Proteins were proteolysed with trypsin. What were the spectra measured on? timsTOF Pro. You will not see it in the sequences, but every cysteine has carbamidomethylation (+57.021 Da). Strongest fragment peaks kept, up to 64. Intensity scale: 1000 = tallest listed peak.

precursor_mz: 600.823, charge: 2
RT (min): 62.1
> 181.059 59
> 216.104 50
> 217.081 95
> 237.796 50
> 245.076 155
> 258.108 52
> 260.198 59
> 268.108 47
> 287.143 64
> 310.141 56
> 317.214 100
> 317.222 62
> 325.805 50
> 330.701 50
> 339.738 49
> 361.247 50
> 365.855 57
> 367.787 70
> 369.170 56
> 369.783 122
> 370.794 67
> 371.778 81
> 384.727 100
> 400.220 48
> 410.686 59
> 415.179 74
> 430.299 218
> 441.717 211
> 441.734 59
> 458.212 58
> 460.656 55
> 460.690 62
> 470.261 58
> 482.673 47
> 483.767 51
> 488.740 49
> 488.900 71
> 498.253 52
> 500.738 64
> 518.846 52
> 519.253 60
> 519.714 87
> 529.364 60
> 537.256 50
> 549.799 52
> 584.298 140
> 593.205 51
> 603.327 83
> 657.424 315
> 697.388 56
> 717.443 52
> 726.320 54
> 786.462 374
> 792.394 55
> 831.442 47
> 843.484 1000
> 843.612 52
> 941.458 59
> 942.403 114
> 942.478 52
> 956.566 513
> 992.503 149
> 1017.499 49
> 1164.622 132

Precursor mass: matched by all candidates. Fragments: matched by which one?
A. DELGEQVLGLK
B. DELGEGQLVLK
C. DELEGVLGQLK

Which one? A, DELGEQVLGLK. The counts of b and y ions that match are 11 for A, 8 for B and 6 for C.

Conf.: secure, 99%
Assigned peaks: 217.081 = a2; 245.076 = b2; 258.108 = int. EQ; 260.198 = y2; 317.222 = y3; 384.727 = y7-H2O^2+; 415.179 = b4; 430.299 = y4; 529.364 = y5; 657.424 = y6; 786.462 = y7; 843.484 = y8; 941.458 = b9; 956.566 = y9